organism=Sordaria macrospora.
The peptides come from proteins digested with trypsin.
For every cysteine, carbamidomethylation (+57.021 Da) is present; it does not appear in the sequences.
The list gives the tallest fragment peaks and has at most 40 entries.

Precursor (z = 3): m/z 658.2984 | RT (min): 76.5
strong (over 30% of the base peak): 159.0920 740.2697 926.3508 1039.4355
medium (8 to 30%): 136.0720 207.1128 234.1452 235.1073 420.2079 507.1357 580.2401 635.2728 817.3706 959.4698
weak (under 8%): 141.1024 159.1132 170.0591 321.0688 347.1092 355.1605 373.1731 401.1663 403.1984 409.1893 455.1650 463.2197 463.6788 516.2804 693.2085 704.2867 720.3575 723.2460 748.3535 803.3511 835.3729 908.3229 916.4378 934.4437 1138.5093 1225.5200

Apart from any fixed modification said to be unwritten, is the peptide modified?
Reportable modification: yes; deamidation on N5.

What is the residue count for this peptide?
17 amino acid residues.

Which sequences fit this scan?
{"YALDN[Deamidated]GISVIWCCGESK": "highly likely"}

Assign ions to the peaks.
mz,ion
926.3508,y(7)
740.2697,y(6)
1039.4355,y(8)
159.0920,immonium W
580.2401,y(5)
817.3706,b(8)-H2O
235.1073,b(2)
207.1128,a(2)
420.2079,y(4)
234.1452,y(2)
507.1357,int(CCGE)
635.2728,b(6)
455.1650,y(7)-NH3++
934.4437,b(9)
1225.5200,y(10)
463.2197,b(4)
835.3729,b(8)
916.4378,b(9)-H2O
463.6788,y(7)++
748.3535,b(7)
723.2460,y(6)-NH3
401.1663,int(LDN[Deamidated]G)
321.0688,int(CC)
1138.5093,y(9)
373.1731,int(N[Deamidated]GIS)
720.3575,a(7)

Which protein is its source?
Triosephosphate isomerase (SMACR_02004, A0A8S8ZJU5), residues 115 to 131.

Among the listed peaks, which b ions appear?
b2, b4, b6, b7, b8 and b9.